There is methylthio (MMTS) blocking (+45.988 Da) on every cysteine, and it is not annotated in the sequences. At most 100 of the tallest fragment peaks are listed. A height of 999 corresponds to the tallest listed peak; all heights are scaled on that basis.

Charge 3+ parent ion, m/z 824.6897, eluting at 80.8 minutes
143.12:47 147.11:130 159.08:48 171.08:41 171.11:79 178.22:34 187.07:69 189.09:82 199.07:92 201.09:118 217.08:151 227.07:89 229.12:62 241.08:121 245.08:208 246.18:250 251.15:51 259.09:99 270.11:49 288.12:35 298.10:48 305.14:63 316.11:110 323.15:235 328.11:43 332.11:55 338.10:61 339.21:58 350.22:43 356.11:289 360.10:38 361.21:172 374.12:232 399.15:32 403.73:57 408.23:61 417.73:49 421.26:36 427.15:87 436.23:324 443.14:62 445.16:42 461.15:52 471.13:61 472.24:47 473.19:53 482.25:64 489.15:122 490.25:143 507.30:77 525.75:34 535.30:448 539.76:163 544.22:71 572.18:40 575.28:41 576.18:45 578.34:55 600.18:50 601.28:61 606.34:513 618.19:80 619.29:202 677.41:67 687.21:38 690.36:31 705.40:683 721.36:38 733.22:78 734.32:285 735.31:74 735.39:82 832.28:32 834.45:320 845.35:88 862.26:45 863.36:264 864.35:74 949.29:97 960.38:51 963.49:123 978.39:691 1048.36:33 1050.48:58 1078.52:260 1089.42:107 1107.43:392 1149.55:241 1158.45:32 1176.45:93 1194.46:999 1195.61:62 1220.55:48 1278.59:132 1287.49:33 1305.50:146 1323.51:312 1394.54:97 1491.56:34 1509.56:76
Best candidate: GQHLVAVEEDAESEDEDEEDVK
Posterior probability: 0.99
Other candidates: n/a
PTMs: none | Formula: C100H154N26O47 | Calculated mass: 2471.0460 Da | Error: +0.5 ppm | Backbone bonds with an ion: 19 of 21 | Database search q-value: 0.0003 | From protein: Nucleophosmin (Npm1, Q61937) | Location: 113-134 | Precursor neutral mass: 2471.047 Da | Specificity: one end was not made by the enzyme | Residues whose order the peaks leave open: G1-H3
Explained peaks:
| m/z | ion |
|---|---|
| 1194.46 | y10 |
| 978.39 | y8 |
| 705.40 | b7 |
| 606.34 | b6 |
| 535.30 | b5 |
| 1107.43 | y9 |
| 436.23 | b4 |
| 834.45 | b8 |
| 1323.51 | y11 |
| 356.11 | int EED-H2O |
| 734.32 | y6 |
| 863.36 | y7 |
| 1078.52 | b10 |
| 246.18 | y2 |
| 1149.55 | b11 |
| 323.15 | b3 |
| 374.12 | int EED |
| 245.08 | int ED |
| 619.29 | y5 |
| 361.21 | y3 |
| 539.76 | b10++ |
| 217.08 | int ES |
| 1305.50 | y11-H2O |
| 490.25 | y4 |
| 1278.59 | b12 |
| 147.11 | y1 |
| 963.49 | b9 |
| 489.15 | int EDED |
| 241.08 | int EE-H2O |
| 201.09 | int AE |
| 316.11 | int EDA |
| 1089.42 | y9-H2O |
| 259.09 | int EE |
| 1394.54 | y12 |
| 1176.45 | y10-H2O |
| 199.07 | int ES-H2O |
| 227.07 | int ED-H2O |
| 845.35 | y7-H2O |
| 189.09 | int ES-CO |
| 171.11 | int VA |
| 507.30 | a5 |
| 1509.56 | y13 |
| 187.07 | int DA |
| 677.41 | a7 |
| 482.25 | b9++ |
| 305.14 | b3-H2O |
| 229.12 | int VE |
| 408.23 | a4 |
| 601.28 | y5-H2O |
| 578.34 | a6 |
| 332.11 | int SED |
| 473.19 | int VEED |
| 461.15 | int ESED |
| 960.38 | y8-H2O |
| 251.15 | int HL |
| 270.11 | int AES-H2O |
| 417.73 | b8++ |
| 159.08 | int DA-CO |
| 298.10 | int EDA-H2O |
| 472.24 | y4-H2O |
| 143.12 | int VA-CO |
| 350.22 | int HLV |
| 445.16 | int EEDA |
| 575.28 | b11++ |
| 360.10 | int DED |
| 421.26 | int HLVA |
| 288.12 | int AES |
| 1491.56 | y13-H2O |

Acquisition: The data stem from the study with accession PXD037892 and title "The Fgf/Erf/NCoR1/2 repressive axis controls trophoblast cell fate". The biological source of the sample is Mus musculus. Experimental condition: strain: TSGFP trophoblast stem cell line; material: trophoblast stem cells; genotype: Tbl1x-3xFlag overexpression; treatment: PD0325901; dose: 3 µM; extract: anti-FLAG co-immunoprecipitation of nuclear extract, on-bead digest; method: Orbitrap Fusion Lumos. Peptides were produced with trypsin as the protease. Fragmentation mode: HCD.